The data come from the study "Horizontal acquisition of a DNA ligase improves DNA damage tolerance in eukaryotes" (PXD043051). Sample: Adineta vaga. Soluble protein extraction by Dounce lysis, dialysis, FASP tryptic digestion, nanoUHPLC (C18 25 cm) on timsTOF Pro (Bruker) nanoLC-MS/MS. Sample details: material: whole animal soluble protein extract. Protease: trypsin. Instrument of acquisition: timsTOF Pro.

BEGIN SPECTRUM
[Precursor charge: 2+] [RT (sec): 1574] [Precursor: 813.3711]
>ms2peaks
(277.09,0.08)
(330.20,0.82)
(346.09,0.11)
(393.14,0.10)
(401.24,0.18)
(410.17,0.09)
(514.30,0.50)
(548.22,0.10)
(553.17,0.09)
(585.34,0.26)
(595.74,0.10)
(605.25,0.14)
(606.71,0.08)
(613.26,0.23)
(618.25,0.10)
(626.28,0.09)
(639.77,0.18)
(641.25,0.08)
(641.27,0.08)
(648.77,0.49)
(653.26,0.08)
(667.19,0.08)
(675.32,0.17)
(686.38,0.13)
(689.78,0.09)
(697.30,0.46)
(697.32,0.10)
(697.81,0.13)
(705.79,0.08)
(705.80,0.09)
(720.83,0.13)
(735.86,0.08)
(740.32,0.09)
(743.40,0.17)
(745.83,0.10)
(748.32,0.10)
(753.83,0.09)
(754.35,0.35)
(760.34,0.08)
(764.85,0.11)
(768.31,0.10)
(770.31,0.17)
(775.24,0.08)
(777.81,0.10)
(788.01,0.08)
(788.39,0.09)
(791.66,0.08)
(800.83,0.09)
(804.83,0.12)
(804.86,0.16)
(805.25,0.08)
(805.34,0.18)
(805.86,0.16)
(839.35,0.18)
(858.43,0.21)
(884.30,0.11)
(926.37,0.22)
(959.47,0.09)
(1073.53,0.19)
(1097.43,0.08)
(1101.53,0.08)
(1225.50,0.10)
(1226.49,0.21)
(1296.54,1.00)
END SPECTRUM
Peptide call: ANIGDC(+57.02)HASGNQAPIT
Probability: 99%
Alternative assignments: none
Modifications: carbamidomethylation on C6
Molecular formula: C65H104N22O25S
Precursor error: +0.8 ppm
Matched intensity: 45%
Bonds covered: 9 of 15
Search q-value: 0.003
Order not shown by the fragments: A1-N2, I3-H7, G10-N11
Ion assignments: [(1296.54, "b13+"), (330.20, "y3+"), (648.77, "b13++"), (697.30, "b14++"), (613.26, "b12++"), (926.37, "b9+"), (858.43, "y9+"), (639.77, "b13-H2O++"), (839.35, "b8+"), (401.24, "y4+"), (804.86, "p-NH3++"), (720.83, "y14++"), (1225.50, "b12+"), (768.31, "b7+"), (740.32, "a7+"), (753.83, "b15++"), (1097.43, "b11+")]